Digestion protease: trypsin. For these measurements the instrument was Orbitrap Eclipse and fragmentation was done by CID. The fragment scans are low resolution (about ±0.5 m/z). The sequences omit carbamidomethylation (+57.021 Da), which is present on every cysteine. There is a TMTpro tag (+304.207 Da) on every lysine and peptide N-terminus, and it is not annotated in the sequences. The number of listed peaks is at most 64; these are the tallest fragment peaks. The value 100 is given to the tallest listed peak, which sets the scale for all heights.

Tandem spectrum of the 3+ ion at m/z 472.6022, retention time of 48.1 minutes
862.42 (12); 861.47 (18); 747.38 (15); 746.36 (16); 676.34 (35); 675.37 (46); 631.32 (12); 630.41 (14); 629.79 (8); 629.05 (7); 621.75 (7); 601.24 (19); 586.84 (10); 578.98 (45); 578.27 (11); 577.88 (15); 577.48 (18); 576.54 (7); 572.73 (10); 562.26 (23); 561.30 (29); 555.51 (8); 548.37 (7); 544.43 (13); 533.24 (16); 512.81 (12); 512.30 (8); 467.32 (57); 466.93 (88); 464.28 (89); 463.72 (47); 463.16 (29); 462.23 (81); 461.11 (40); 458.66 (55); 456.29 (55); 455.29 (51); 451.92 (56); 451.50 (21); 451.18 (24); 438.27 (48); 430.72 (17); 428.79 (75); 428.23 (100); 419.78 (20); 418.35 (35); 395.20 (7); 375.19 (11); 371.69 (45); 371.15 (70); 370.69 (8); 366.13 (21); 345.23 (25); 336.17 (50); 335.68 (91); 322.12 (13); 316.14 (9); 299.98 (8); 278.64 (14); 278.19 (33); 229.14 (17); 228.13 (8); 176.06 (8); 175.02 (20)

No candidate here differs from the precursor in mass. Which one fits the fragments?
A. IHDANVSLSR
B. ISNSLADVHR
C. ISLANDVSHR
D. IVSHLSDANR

Option A, IHDANVSLSR. Matched b and y ions stand at 15 for A, 4 for B, 4 for C and 7 for D.

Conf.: almost certain
Assignments:
- 428.23: b5²⁺
- 335.68: b3²⁺
- 466.93: precursor-H2O³⁺
- 462.23: y4
- 371.15: b4²⁺
- 675.37: y6
- 418.35: b1
- 278.19: b2²⁺
- 463.16: y4 isotope
- 561.30: y5
- 175.02: y1
- 861.47: y8
- 746.36: y7
- 577.88: b8²⁺
- 862.42: y8 isotope
- 375.19: y3
- 555.51: b2
- 512.30: b7-H2O²⁺
- 621.75: b9²⁺